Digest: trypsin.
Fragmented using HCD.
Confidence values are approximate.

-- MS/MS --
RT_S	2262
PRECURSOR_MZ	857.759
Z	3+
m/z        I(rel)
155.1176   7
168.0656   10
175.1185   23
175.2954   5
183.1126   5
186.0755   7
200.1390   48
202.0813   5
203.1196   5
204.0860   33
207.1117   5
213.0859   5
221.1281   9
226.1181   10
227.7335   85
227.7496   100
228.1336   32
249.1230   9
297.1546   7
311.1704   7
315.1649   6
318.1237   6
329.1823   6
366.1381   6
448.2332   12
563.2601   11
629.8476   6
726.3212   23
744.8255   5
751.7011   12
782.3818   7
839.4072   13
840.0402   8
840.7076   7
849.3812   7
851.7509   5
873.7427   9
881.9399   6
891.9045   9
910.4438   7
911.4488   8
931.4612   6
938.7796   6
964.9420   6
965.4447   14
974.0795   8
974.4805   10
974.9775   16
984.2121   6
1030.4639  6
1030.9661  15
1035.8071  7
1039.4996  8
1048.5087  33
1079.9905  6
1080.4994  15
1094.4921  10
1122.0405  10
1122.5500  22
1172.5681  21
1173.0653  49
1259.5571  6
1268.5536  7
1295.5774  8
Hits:
* NITFFSTNC[+57.0215]VEGTARGVVVATGDR 90%
Modified residues: carbamidomethylation on C9
Chemical formula: C109H175N33O37S
Monoisotopic mass: 2570.2547 Da
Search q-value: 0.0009
Neutral mass: 2570.255 Da
Peak identities: 175.1185 (y1), 200.1390 (a2), 228.1336 (b2), 311.1704 (b3-18), 329.1823 (b3), 629.8476 (y13^2+), 851.7509 (precursor-18^3+), 931.4612 (y18^2+), 974.9775 (y19^2+), 1039.4996 (y20-18^2+), 1048.5087 (y20^2+), 1122.0405 (y21^2+), 1122.5500 (y21^2+ isotope), 1172.5681 (y22^2+), 1173.0653 (y22^2+ isotope), 1295.5774 (b11-18)